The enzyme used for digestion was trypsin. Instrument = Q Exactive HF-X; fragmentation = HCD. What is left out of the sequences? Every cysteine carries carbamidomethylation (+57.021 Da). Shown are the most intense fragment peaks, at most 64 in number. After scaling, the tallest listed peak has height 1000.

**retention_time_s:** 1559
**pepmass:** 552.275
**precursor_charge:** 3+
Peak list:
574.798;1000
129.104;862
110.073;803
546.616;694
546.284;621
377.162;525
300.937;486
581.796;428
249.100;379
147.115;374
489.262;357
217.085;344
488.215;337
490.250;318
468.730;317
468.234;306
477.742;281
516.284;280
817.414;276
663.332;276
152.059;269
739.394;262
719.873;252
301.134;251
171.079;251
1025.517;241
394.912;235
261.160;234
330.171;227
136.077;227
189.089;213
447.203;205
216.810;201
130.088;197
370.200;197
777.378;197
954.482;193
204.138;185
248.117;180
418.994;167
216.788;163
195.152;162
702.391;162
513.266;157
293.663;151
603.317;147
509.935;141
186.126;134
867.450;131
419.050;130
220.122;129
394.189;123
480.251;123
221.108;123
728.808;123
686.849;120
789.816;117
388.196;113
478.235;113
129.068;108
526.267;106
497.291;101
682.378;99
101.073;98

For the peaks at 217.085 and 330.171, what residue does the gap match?
The residue mass of leucine or isoleucine (L/I) is 113.084, which matches the gap of 113.086.

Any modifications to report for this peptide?
None to report.

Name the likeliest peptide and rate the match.
TDIYHASGAGGQHVNK
Reliability: 90%
Also possible: n/a

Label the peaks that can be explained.
y1 +K (147.115), y2 +N (261.160), y4 +HV (497.291), y6 +GQ (682.378), y7 +G (739.394), y7 2+ (370.200), y9 +GA (867.450), y10 +S (954.482), y10 2+ (477.742), y11 +A (1025.517), y11 2+ (513.266), y12 2+ +H (581.796), y13 2+ +Y (663.332), y14 2+ +I (719.873), y15 2+ +D (777.378), b2 +TD (217.085), b3 +I (330.171), y1-H2O (129.104), y1-NH3 (130.088), y4-NH3 (480.251), y10-H2O 2+ (468.730), a2 (189.089), imm. Q (101.073), imm. H (110.073), imm. Y (136.077)